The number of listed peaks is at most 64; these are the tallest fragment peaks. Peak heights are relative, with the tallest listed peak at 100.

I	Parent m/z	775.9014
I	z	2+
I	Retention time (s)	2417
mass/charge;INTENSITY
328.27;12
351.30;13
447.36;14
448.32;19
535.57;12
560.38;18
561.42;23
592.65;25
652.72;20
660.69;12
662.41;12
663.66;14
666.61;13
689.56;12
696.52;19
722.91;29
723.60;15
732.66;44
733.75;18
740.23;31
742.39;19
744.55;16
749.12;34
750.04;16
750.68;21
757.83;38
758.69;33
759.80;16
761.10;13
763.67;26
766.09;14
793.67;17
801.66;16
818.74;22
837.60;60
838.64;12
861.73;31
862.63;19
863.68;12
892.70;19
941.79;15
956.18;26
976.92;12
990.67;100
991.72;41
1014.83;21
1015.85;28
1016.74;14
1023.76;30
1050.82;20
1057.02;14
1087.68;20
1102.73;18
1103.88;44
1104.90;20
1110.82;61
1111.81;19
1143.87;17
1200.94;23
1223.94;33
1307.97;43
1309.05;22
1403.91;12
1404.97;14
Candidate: [+57.0215]-GNVLSWSSAGAIGFK (60%)
Observed mass: 1549.788 Da
Matched peaks: y11 (1110.82) | y9 (837.60) | y12 (1223.94) | y10 (1023.76) | y6 (592.65) | b12 (1200.94) | y8 (750.68) | b11 (1087.68) | b6-H2O (696.52) | y11 isotope (1111.81) | b7 (801.66) | b9-H2O (941.79) | b14 (1404.97) | y7 (663.66) | y3 (351.30) | y9 isotope (838.64) | b3 (328.27) | y5 (535.57)

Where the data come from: The study covers Mycoplasmoides genitalium G37 and Mycoplasma mycoides subsp. capri str. GM12. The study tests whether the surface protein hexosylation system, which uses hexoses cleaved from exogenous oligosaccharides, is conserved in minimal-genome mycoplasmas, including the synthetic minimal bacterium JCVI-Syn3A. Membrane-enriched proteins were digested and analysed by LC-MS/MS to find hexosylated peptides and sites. Digest: trypsin. Note that the instrument was LTQ Orbitrap Velos Pro. Fragments were measured at unit resolution, so match them within 0.5 m/z.